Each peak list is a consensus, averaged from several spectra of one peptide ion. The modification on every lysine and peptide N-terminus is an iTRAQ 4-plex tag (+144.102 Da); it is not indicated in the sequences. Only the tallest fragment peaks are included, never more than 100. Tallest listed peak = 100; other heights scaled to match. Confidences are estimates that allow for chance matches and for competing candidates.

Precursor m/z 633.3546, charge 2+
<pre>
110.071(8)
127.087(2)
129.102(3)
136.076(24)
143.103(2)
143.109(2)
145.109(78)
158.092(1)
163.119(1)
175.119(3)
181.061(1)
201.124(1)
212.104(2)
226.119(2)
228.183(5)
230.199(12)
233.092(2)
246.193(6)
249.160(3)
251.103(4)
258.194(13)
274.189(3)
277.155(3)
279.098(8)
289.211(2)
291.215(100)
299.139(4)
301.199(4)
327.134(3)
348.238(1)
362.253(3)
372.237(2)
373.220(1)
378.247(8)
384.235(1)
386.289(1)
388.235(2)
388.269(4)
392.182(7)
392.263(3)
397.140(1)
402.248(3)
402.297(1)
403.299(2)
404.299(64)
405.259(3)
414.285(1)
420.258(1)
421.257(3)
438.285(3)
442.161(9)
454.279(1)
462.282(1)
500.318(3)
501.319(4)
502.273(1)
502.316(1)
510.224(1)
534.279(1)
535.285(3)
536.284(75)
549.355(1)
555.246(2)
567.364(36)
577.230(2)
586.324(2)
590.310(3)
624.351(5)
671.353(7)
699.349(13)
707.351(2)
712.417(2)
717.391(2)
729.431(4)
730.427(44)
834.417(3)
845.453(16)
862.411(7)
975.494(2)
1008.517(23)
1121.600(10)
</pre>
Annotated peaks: 291.215 [y1+]; 404.299 [y2+]; 567.364 [y3+]; 730.427 [y4+]; 845.453 [y5+]; 1008.517 [y6+]; 258.194 [b1+]; 421.257 [b2+]; 536.284 [b3+]; 699.349 [b4+]; 862.411 [b5+]; 975.494 [b6+]; 274.189 [y1-NH3+]; 386.289 [y2-H2O+]; 549.355 [y3-H2O+]; 712.417 [y4-H2O+]; 230.199 [a1+]; 671.353 [a4+]; 834.417 [a5+]; 624.351 [parent-H2O++]; 249.160 [internal YL-CO]; 251.103 [internal YD-CO]; 277.155 [internal YL]; 279.098 [internal YD]; 299.139 [internal YY-CO]; 327.134 [internal YY]; 442.161 [internal YDY]; 555.246 [internal DYYL]; 136.076 [immonium Y]; 145.109 [whole tag]
Best candidate: IYDYYLK
Reliability: confident, 99%
Other possibilities: none in contention
Modified residues: only the fixed ones; Chemical formula: C57[13C]6H92N10[15N]2O15; Explained intensity: 81%; Residues whose order the peaks leave open: none

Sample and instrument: Species: Plasmodium falciparum. Fragmentation = HCD.